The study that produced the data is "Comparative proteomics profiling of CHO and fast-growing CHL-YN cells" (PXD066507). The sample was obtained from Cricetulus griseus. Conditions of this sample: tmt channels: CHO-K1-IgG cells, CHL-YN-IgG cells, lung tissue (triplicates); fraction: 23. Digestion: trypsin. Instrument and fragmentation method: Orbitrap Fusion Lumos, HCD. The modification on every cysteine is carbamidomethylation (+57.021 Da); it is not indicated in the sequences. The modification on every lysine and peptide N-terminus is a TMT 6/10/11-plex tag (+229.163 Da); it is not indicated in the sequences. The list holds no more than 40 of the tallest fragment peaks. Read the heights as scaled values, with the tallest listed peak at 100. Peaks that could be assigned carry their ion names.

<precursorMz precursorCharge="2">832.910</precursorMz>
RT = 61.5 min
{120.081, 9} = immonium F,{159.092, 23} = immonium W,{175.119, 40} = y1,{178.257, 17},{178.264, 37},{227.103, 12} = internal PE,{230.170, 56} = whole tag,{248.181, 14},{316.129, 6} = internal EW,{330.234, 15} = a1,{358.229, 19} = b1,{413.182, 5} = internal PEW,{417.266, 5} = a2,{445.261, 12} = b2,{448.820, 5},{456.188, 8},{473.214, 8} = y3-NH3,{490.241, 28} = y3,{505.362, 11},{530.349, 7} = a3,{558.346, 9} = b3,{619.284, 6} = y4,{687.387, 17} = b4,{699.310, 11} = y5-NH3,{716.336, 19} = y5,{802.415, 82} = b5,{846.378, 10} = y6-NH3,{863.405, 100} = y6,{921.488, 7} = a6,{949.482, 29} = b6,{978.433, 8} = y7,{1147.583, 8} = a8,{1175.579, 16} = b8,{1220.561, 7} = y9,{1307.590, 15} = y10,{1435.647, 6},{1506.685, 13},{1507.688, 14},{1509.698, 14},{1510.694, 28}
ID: QSLEDFPEWER (99%)
Backbone bonds with an ion: 9 of 10
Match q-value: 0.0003
Protein's organism: Cricetulus griseus